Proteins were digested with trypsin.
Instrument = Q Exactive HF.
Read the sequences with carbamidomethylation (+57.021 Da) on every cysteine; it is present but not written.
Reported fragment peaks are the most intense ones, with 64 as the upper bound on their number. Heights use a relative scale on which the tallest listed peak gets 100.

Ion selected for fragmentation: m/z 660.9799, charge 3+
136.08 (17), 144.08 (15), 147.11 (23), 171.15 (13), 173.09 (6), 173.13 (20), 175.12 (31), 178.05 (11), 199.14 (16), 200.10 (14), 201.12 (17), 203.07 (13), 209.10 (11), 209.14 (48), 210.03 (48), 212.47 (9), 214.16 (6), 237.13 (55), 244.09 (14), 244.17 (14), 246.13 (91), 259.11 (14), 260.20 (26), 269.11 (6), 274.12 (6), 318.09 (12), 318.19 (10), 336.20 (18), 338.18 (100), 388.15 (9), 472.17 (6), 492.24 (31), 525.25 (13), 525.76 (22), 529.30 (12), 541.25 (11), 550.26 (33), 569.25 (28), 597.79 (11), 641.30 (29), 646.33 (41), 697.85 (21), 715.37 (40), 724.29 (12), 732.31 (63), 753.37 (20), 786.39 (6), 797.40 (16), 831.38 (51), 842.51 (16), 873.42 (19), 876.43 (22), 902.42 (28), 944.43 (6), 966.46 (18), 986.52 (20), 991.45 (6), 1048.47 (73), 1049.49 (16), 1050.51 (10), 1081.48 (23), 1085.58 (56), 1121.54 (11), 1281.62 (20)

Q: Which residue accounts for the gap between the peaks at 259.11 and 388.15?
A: Gap: 129.04 | Match: glutamate (E) | Residue mass: 129.04

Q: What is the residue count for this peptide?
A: It has 18 residues.

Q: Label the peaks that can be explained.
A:
Y immonium 136.08
y1 175.12
b3 259.11
y2 338.18
b4 388.15
y9 2+ 541.25
y4 550.26
y10 2+ 597.79
y11 2+ 641.30
y12 2+ 697.85
y13-NH3 2+ 753.37
y14 2+ 797.40
y8 966.46
y9 1081.48

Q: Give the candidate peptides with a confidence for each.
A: SGNEAQISIDSNSKPDYR
Reliability: 0.99
Apparently also in the isolation window: SDDTAVYYCAR, charge 2, m/z 660.78; its peaks: b2 203.07, b3 318.09, y5 732.31, y6 831.38, y7 902.42